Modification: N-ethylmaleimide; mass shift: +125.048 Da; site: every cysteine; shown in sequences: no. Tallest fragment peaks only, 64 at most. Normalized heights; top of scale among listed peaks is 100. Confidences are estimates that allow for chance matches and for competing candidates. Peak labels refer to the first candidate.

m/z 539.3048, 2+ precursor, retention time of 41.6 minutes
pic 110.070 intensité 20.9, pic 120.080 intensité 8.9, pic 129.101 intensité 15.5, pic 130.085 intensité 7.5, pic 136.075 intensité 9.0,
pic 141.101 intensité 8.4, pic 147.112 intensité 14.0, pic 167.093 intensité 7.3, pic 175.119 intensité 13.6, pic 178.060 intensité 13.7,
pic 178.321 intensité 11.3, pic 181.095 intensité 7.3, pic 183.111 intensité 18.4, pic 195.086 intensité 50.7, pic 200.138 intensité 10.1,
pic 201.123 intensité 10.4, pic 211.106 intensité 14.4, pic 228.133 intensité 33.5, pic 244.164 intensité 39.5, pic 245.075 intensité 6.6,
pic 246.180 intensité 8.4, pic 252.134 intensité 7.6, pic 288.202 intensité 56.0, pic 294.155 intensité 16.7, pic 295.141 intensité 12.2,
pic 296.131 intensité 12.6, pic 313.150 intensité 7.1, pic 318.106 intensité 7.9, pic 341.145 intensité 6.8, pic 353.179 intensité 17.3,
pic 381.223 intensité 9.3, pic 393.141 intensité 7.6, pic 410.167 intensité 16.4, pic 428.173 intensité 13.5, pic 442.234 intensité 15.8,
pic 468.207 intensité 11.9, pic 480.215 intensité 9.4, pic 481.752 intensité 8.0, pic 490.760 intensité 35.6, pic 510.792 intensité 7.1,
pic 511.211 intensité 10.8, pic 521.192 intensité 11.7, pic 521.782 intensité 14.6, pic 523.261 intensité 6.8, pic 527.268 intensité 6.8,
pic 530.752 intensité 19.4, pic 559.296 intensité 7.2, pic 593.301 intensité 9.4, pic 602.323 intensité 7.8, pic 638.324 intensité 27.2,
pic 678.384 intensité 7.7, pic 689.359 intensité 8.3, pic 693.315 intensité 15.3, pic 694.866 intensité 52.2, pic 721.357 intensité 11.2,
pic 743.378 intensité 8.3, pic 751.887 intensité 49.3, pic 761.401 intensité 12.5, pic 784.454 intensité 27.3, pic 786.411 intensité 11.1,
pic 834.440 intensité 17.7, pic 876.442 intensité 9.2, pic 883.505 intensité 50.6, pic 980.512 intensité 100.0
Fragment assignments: 195.086 b2, 244.164 y2, 784.454 y8, 110.070 imm(H), 834.440 b9, 294.155 b3, 129.101 y1-H2O, 147.112 y1, 721.357 b8, 480.215 b5, 593.301 b6, 130.085 y1-NH3, 167.093 a2, 510.792 y10^2+
Possible sequences: {"GHVDALGALPK": "very strong, 99%"}
Modifications: none; Elemental formula: C48H80N14O14; Monoisotopic mass: 1076.5978 Da; Share of listed intensity explained: 23%; Bonds covered: 8 of 10; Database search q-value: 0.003; Observed mass: 1076.595 Da; Termini: one end was not made by the enzyme

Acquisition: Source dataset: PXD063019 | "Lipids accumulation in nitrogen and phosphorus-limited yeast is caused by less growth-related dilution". Species in the dataset: Yarrowia lipolytica and Rhodotorula toruloides. The sample: strain: IFO0880; material: cells; method: label-free data-dependent acquisition, Orbitrap Fusion Lumos. Proteolytic enzyme: trypsin. Fragmentation = HCD.